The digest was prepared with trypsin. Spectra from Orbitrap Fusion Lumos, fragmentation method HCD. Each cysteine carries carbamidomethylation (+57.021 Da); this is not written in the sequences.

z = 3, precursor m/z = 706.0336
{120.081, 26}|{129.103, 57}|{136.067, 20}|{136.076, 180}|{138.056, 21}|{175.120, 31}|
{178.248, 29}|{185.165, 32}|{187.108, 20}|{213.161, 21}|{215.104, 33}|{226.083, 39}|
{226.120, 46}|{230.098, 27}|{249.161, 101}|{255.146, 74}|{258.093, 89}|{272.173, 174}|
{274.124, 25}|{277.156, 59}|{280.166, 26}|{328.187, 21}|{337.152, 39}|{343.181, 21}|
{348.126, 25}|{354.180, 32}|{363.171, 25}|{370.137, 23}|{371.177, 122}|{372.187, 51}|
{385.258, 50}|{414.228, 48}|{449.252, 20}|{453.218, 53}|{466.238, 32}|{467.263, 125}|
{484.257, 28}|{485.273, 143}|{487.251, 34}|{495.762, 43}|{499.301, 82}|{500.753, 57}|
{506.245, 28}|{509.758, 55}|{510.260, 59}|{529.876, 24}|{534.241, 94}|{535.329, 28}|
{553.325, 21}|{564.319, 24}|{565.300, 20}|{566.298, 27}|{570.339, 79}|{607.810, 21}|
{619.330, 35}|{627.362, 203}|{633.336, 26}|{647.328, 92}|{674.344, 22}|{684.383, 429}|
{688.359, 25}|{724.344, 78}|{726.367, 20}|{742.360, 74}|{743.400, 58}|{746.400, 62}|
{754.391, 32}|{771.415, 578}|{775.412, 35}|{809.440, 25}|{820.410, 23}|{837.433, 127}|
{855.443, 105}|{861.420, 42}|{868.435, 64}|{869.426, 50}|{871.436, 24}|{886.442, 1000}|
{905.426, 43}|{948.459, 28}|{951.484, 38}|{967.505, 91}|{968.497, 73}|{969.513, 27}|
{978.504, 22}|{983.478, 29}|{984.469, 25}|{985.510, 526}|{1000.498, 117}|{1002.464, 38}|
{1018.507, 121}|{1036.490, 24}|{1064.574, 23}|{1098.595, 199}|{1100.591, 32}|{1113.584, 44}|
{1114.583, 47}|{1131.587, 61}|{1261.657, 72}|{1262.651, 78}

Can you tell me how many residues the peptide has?
19 residues in total.

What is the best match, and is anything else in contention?
ENKLPCIYLVDSGGANLPR
Estimated confidence: 0.99

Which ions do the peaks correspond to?
175.120 y1, 272.173 y2, 385.258 y3, 499.301 y4, 570.339 y5, 627.362 y6, 684.383 y7, 771.415 y8, 886.442 y9, 985.510 y10, 1098.595 y11, 1261.657 y12, 372.187 b3, 485.273 b4, 742.360 b6, 855.443 b7, 1018.507 b8, 509.758 b8++, 1131.587 b9, 566.298 b9++, 255.146 y2-NH3, 754.391 y8-NH3, 868.435 y9-H2O, 967.505 y10-H2O, 484.257 y10-H2O++, 226.083 b2-H2O, 354.180 b3-H2O, 467.263 b4-H2O, 564.319 b5-H2O, 565.300 b5-NH3, 724.344 b6-H2O, 363.171 b6-NH3++, 837.433 b7-H2O, 1000.498 b8-H2O, 500.753 b8-H2O++, 1113.584 b9-H2O, 185.165 int. LV-CO, 187.108 int. VD-CO, 213.161 int. LV, 215.104 int. VD, 230.098 int. PC-CO, 249.161 int. IY-CO, 258.093 int. PC, 274.124 int. CI, 277.156 int. IY, 328.187 int. LVD, 371.177 int. LPC, 534.241 int. PCIY, 647.328 int. PCIYL, 136.076 imm. Y, 510.260 b8++ 13C, 1114.583 b9-H2O 13C, 1262.651 y12 13C

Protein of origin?
Probable methylcrotonoyl-CoA carboxylase beta chain, mitochondrial (mccc-2, P34385), residues 207 to 225.

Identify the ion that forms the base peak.
The ion at m/z 886.442 is y9, corresponding to the last 9 residues (DSGGANLPR), charge 1+.

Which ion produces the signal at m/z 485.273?
It is b4 at m/z 485.273: the first 4 residues (ENKL), charge 1+.

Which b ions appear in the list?
b3, b4, b6, b7, b8 and b9.